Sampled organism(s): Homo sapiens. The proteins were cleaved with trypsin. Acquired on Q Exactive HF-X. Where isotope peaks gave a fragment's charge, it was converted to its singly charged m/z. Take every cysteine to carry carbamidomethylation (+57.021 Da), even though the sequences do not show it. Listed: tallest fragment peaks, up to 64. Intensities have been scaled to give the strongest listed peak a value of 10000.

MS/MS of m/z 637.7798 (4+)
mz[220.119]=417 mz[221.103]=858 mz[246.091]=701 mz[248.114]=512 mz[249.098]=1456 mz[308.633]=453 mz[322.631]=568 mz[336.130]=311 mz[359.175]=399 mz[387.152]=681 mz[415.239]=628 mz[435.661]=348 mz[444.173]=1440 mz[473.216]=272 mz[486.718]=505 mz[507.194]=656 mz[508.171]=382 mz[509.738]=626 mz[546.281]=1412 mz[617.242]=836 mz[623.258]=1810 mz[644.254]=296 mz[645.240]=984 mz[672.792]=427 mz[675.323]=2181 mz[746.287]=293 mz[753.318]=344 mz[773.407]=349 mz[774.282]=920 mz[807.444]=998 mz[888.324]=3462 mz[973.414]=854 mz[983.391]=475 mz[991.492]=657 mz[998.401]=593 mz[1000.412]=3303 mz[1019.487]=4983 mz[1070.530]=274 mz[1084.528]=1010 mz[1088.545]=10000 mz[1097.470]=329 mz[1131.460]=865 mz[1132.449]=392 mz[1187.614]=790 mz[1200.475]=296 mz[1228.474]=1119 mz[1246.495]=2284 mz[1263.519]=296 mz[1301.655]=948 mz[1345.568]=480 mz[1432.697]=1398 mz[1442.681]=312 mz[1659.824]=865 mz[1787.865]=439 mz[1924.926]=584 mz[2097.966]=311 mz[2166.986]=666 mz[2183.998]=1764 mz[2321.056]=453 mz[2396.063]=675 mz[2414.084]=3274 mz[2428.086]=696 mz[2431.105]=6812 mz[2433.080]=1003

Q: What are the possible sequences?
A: QHSGDHENLMNVPS[+79.9663]DK[+4.0251]EMFSR[+6.0201]
Reliability: 0.99

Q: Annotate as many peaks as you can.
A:
1088.55	y9-H3PO4
888.32	b8-NH3
1246.50	b11-NH3
675.32	y5
623.26	b11-H2O++
249.10	b2-NH3
444.17	b8-H2O++
546.28	y4
1432.70	y12-H3PO4
807.44	y6
645.24	b6-NH3
1301.66	y11-H3PO4
774.28	b7-NH3
1131.46	b10-H2O
1659.82	y14-H3PO4
1187.61	y10-H3PO4
246.09	internal MN
387.15	b7-H2O++
991.49	y8-H3PO4
507.19	b5-H2O
415.24	y3
322.63	b6-H2O++
248.11	b2-H2O
1345.57	b12-NH3
672.79	b12-H2O++
359.18	internal NLM
1132.45	b10-NH3
336.13	b3-NH3
2097.97	y18-H3PO4
644.25	b6-H2O
1263.52	b11
473.22	internal NLMN

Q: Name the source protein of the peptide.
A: Phosphoprotein associated with glycosphingolipid-enriched microdomains 1 (PAG1, Q9NWQ8), residues 48 to 68.

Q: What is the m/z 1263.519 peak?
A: m/z 1263.519: b11, the first 11 residues (QHSGDHENLMN), charge 1+.